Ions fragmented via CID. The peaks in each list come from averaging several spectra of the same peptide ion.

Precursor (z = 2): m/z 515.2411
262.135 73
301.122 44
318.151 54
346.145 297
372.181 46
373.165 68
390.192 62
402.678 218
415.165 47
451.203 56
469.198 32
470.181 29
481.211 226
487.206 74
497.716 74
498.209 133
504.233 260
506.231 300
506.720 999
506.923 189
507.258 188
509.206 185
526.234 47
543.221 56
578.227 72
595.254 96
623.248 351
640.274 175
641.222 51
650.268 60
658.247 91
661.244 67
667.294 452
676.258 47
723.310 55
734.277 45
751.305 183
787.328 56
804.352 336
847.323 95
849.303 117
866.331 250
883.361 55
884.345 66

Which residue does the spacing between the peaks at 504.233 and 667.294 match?
A difference of 163.061 is observed; it matches tyrosine (Y), residue mass 163.063.

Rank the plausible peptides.
QPHYNQDK
Probability correct: 0.99

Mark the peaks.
{"262.135": "y2 +DK", "390.192": "y3 +Q", "504.233": "y4 +N", "667.294": "y5 +Y", "804.352": "y6 +H", "402.678": "y6^2+", "451.203": "y7^2+ +P", "526.234": "b4", "640.274": "b5 +N", "883.361": "b7 +QD", "372.181": "y3-H2O", "373.165": "y3-NH3", "487.206": "y4-NH3", "650.268": "y5-NH3", "787.328": "y6-NH3", "346.145": "b3-NH3", "509.206": "b4-NH3", "623.248": "b5-NH3", "751.305": "b6-NH3", "866.331": "b7-NH3", "506.231": "prec-H2O^2+", "506.720": "prec-NH3^2+", "301.122": "internal HY", "415.165": "internal HYN", "543.221": "internal HYNQ"}